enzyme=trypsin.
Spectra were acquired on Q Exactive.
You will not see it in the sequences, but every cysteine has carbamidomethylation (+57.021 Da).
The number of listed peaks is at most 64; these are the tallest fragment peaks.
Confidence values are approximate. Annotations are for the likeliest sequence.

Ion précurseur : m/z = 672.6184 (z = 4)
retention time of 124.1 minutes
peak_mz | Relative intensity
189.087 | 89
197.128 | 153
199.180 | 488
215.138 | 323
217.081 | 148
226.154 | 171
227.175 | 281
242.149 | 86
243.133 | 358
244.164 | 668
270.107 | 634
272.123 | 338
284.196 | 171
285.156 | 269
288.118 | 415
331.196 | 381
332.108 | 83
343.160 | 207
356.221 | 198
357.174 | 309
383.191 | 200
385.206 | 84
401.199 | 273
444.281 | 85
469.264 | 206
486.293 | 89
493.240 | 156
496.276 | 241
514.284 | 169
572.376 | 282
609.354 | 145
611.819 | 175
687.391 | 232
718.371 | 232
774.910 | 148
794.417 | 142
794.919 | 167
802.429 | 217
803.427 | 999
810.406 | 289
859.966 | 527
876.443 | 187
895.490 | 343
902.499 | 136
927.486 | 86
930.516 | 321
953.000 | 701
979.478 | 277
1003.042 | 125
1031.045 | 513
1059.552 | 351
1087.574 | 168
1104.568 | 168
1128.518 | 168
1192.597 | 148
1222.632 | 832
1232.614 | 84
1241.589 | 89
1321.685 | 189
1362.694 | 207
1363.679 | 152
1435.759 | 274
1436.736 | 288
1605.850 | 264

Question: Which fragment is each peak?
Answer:
- 199.180: internal LL-CO
- 215.138: internal EL-CO
- 226.154: y2-H2O
- 227.175: internal LL
- 242.149: internal ALG
- 243.133: internal EL
- 244.164: y2
- 270.107: b3-H2O
- 272.123: internal GVD
- 284.196: internal LLG
- 285.156: internal GLN
- 288.118: b3
- 331.196: y3
- 343.160: internal GVDA
- 357.174: internal DALG
- 383.191: b4-H2O
- 385.206: internal LGVD
- 401.199: b4
- 444.281: y4
- 486.293: a5
- 496.276: b5-H2O
- 514.284: b5
- 572.376: y5
- 609.354: b6-H2O
- 611.819: y10++
- 687.391: y6
- 718.371: y12++
- 774.910: y13++
- 794.417: y14-H2O++
- 794.919: y14-NH3++
- 802.429: y7
- 803.427: y14++
- 859.966: y15++
- 895.490: y16++
- 930.516: y8
- 953.000: y17++
- 1031.045: y19++
- 1059.552: y9
- 1087.574: y20++
- 1222.632: y10
- 1321.685: y11
- 1435.759: y12
- 1605.850: y14

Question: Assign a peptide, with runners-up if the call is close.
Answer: GTELLLGVDALGLNVYEKDDKLSPK (99%)

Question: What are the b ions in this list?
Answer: b3, b4 and b5.

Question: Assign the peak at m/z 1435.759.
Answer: The annotation at m/z 1435.759 is y12, which stands for the last 12 residues (NVYEKDDKLSPK), charge 1+.